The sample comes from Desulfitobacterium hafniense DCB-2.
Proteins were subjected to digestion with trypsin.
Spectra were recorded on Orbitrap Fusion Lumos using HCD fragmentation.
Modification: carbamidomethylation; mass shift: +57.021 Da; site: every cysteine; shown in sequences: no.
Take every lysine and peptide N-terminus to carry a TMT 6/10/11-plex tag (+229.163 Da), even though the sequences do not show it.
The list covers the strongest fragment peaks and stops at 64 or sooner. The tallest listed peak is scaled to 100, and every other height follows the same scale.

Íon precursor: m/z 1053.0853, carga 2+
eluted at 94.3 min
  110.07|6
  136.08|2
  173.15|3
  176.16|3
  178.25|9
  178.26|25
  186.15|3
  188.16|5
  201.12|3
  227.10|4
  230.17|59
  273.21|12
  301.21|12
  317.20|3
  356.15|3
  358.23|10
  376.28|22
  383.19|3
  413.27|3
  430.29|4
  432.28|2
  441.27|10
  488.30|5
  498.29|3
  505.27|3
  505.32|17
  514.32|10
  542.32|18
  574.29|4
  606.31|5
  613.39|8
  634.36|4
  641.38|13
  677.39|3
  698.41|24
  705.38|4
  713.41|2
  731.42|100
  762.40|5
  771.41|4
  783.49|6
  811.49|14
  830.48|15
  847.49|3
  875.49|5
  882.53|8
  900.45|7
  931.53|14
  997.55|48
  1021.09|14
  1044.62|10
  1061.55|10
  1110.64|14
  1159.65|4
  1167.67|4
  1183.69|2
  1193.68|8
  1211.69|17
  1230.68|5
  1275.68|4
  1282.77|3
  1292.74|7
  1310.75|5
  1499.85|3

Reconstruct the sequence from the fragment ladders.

The neutral mass calculated from the precursor m/z 1053.0853 and charge 2+ is 2104.156 Da.

y series (read from the C-terminus; start 19.018, water plus a proton):
y1 376.28: +357.26 = K(+229.16)
y2 505.32: +129.04 = E
y3 634.36: +129.04 = E
y4 731.42: +97.06 = P
y5 830.48: +99.06 = V
y6 931.53: +101.05 = T
y7 1044.62: +113.09 = L/I
y8 1159.65: +115.03 = D
y9 1230.68: +71.03 = A
y ion 1499.85: +269.17 = a gap, perhaps L/I + R
Last y ion to whole peptide (MH+): 605.31 = a gap that this step does not resolve

Series: b; read from: N-terminus; start: a proton (1.007):
b1 301.21: +300.20 = A with the terminal +229.16
b2 358.23: +57.02 = G
b3 505.27: +147.04 = M(+15.99)
b4 606.31: +101.04 = T
b5 705.38: +99.07 = V
b6 762.40: +57.02 = G
b7 875.49: +113.09 = L/I
b ion 1061.55: +186.06 = a gap, perhaps W, or A + D, or E + G
b ion 1275.68: +214.13 = a gap, perhaps L/I + T

Match = AGM[Oxidation]TVGLADITVPEEK, mass (calc.) = 2104.149 Da. The steps do not tell L from I, so the letters chosen there are not shown by the ladders.

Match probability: 0.99
Matched peaks:
ion	m/z
y1 +K	376.28
y2 +E	505.32
y3 +E	634.36
y4 +P	731.42
y5 +V	830.48
y6 +T	931.53
y7 +I	1044.62
y8 +D	1159.65
y9 +A	1230.68
y12 +VGL	1499.85
b1 +A	301.21
b2 +G	358.23
b3 +M[Oxidation]	505.27
b4 +T	606.31
b5 +V	705.38
b6 +G	762.40
b7 +L	875.49
b9 +AD	1061.55
b11 +IT	1275.68
y4-H2O	713.41
b3-CH4SO	441.27
b4-CH4SO	542.32
b5-CH4SO	641.38
b6-CH4SO	698.41
b7-CH4SO	811.49
b8-CH4SO	882.53
b9-CH4SO	997.55
b10-CH4SO	1110.64
b11-CH4SO	1211.69
b12-CH4SO	1310.75
a1	273.21
a5	677.39
a7	847.49
precursor-CH4SO^2	1021.09
int PEE	356.15
whole tag	230.17